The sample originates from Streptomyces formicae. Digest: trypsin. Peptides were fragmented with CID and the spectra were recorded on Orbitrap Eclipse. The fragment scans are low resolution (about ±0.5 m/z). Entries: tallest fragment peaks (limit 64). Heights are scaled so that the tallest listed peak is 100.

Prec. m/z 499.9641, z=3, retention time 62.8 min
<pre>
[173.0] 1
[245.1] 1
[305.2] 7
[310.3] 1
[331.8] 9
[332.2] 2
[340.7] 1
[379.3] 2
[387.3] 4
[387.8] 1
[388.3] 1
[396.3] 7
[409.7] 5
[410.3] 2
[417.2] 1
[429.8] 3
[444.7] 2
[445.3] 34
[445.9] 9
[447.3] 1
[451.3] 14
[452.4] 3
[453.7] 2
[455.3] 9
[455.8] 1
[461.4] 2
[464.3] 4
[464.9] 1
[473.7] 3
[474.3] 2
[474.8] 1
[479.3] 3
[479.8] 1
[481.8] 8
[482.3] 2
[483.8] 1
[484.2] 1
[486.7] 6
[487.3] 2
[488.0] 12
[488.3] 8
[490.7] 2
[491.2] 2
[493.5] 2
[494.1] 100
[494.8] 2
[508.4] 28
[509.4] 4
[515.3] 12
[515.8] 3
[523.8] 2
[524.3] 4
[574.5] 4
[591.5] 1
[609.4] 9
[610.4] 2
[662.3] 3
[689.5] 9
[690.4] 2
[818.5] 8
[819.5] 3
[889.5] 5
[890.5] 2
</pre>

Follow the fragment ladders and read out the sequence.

Precursor m/z 499.9641, charge 3+, neutral mass 1496.870 Da.

y ions in order from the C-terminus, measured from water plus a proton (19.018):
y1 451.3: +432.3 = K(+304.21)
y2 508.4: +57.1 = G
y3 609.4: +101.0 = T
Remainder from the last y ion to MH+: 888.5 = a gap, not read here

b series, reading in from the N-terminus, initial value a proton (1.007):
b ion 574.5: +573.5 = a gap (could be L/I + R, after taking off the terminal +304.21, in either order)
b ion 689.5: +115.0 = D
b ion 818.5: +129.0 = E
b ion 889.5: +71.0 = A
Difference between MH+ less water and the last b ion: 590.4 = a gap, not read here

Together the steps give [573.5]DEATGK(tmtpro), with each open stretch written as its mass.

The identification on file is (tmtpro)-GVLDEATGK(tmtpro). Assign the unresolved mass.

573.5 = (tmtpro)-GVL (calculated 573.381)
Peptide mass: 1496.870 Da (calculated).

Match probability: 0.99
Matched peaks:
305.2 y3(2+)
331.8 y4-H2O(2+)
396.3 y5-H2O(2+)
409.7 b5(2+)
445.3 b6(2+)
451.3 y1
452.4 y1 M+1
494.1 p-H2O(3+)
508.4 y2
509.4 y2 M+1
515.3 b8-H2O(2+)
524.3 b8(2+)
574.5 b3
609.4 y3
610.4 y3 M+1
689.5 b4
690.4 b4 M+1
818.5 b5
819.5 b5 M+1
889.5 b6
890.5 b6 M+1